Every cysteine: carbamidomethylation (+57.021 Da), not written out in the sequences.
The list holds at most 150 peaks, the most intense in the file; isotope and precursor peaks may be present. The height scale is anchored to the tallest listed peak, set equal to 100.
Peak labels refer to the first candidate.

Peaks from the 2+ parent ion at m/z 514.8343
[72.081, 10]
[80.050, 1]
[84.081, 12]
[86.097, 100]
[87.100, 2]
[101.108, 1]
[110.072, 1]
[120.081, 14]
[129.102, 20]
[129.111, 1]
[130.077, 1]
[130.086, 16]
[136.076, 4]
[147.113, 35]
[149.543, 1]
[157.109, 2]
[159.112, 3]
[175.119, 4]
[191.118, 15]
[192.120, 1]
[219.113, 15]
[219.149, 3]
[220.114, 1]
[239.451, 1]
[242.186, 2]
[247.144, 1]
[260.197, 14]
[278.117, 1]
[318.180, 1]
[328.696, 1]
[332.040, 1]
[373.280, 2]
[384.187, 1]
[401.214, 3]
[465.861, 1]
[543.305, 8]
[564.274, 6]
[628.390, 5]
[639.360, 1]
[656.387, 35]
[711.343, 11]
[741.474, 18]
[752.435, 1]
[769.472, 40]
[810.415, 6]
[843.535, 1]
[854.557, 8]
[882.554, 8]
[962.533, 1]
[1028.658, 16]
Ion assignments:
147.113,y1 +K
260.197,y2 +I
373.280,y3 +I
543.305,b4
656.387,b5 +L
328.696,b5++
769.472,b6 +I
882.554,b7 +I
129.102,y1-H2O
130.086,y1-NH3
242.186,y2-H2O
854.557,y7-H2O
639.360,b5-NH3
628.390,a5
741.474,a6
1028.658,prec
84.081,imm(K-NH3)
86.097,imm(L/I)
101.108,imm(K)
87.100,imm(L/I) isotope
Sequences that fit:
- RWSLLIIK (very strong)
PTMs: none | Precursor error: -0.2 ppm | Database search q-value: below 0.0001 | From protein: Putative transcriptional regulator, HxlR family (NVIE_022220, A0A060HTR3) | Protein positions: 27-34 | Order not shown by the fragments: R1-L4

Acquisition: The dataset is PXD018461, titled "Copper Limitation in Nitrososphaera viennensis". The sample originates from Nitrososphaera viennensis EN76. The sample: strain: EN76; material: cells; treatment: copper limitation (TETA chelator); time: 13 days; extract: TRIzol protein extract. enzyme=trypsin. Note that the instrument was Q Exactive Plus. Processing: isotope clusters collapsed and converted to charge 1; other peaks left as measured.